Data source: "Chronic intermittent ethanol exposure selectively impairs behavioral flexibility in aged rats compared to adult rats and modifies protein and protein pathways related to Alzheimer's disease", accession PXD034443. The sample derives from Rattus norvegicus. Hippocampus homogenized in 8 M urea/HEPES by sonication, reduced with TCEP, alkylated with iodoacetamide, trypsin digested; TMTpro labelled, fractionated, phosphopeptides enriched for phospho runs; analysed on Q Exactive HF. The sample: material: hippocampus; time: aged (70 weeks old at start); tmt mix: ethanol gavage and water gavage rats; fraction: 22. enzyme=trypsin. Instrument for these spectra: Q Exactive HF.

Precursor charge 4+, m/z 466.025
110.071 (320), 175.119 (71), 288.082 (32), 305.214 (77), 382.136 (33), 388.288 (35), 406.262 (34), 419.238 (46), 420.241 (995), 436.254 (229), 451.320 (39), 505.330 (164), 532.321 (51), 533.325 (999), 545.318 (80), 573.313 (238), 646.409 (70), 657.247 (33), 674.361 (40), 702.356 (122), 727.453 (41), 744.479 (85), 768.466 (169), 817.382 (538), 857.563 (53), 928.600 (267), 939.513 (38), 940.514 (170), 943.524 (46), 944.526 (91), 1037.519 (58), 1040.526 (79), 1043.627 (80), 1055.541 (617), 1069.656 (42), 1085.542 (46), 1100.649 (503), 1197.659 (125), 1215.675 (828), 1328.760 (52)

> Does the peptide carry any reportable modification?
Yes. On the peptide: a TMTpro tag on the N-terminus, deamidation on N4 and a TMTpro tag on K10.

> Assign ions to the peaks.
Imm-H 110.071
y1 175.119
int N[Deamidated]GD 288.082
tag ion 305.214
b1 420.241
a2 505.330
b2 533.325
b3 646.409
y3-NH3 727.453
y3 744.479
y4 857.563
y5 928.600
y6 1043.627
y7 1100.649
y8-H2O 1197.659
y8 1215.675
y9 1328.760

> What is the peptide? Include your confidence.
[TMTpro]-DIIN[Deamidated]GDAIHK[TMTpro]R - 0.99

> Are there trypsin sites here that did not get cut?
The missed-cleavage count is 1, with no cut after K10.

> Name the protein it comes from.
Protein SCAI (Scai, A0A8I6GB80), residues 397 to 407.

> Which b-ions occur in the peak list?
b1, b2 and b3.

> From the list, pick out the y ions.
y1, y3, y4, y5, y6, y7, y8 and y9.